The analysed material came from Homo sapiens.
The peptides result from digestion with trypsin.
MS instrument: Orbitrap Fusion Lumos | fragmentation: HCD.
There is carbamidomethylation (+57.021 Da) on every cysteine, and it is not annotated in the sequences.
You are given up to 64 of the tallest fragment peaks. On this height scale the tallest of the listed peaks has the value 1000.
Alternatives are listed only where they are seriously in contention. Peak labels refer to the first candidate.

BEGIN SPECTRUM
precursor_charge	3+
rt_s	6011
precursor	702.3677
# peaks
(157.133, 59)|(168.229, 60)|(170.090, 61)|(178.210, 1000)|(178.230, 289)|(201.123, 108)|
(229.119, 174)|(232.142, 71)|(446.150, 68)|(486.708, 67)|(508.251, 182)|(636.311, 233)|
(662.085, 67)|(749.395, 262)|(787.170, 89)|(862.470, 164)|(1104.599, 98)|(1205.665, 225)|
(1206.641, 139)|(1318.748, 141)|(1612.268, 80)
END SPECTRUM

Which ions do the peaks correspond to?
y(2) +GR 232.142
y(4) +FE 508.251
y(5) +Q 636.311
y(6) +L 749.395
y(9) +TK[GG]L 1205.665
y(10) +L 1318.748
b(2) +LD 229.119
a(2) 201.123

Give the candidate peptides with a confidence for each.
LDSDGADLLTK[GG]LLQFEGR, probability 0.99